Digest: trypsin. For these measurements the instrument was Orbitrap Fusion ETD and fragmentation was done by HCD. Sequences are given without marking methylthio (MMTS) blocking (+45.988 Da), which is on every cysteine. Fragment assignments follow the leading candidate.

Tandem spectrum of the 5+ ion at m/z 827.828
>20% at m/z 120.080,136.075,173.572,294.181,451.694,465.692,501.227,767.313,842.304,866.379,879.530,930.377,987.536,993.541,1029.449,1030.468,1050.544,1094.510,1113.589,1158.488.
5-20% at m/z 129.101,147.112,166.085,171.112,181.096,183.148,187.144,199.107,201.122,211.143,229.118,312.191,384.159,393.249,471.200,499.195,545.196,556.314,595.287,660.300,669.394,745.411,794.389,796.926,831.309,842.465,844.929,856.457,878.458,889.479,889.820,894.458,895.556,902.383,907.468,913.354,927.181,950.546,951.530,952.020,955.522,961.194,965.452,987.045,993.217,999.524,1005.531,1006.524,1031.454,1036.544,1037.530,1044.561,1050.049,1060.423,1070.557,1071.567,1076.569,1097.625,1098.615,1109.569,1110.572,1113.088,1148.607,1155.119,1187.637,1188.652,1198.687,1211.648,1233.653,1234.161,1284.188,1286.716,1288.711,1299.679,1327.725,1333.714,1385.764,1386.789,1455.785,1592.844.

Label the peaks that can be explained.
120.080 imm. F, 129.101 y1-H2O, 136.075 imm. Y, 147.112 y1, 171.112 int(GL), 181.096 int(PT-H2O), 183.148 int(PI-CO), 199.107 int(PT), 201.122 int(VT), 211.143 int(PI), 229.118 int(VE), 294.181 y2, 312.191 int(PTI), 384.159 b7^2, 393.249 y3, 465.692 b8^2, 471.200 a4, 499.195 b4, 556.314 y4, 660.300 int(PGNYVE), 669.394 y5, 767.313 b7, 796.926 y13^2, 856.457 y23^3, 866.379 b8-CH4SO, 879.530 y7, 889.479 y24^3, 889.820 y24^3+i, 902.383 a8, 913.354 b8-NH3, 927.181 y25^3, 930.377 b8, 951.530 y16^2, 965.452 b9-CH4SO, 987.045 y17^2, 993.217 y27^3, 1029.449 b9, 1044.561 y18^2, 1097.625 y9, 1113.088 y19^2, 1113.589 y19^2+i, 1148.607 y20^2, 1158.488 b10, 1198.687 y10, 1233.653 y22^2, 1234.161 y22^2+i, 1284.188 y23^2, 1327.725 y11, 1333.714 y24^2, 1455.785 y12, 1592.844 y13

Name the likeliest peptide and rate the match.
VM[Oxidation]DHPGNYVEPTIVTGLAHDAPIVHQETFAPILYVFK
Chance of being right: 99%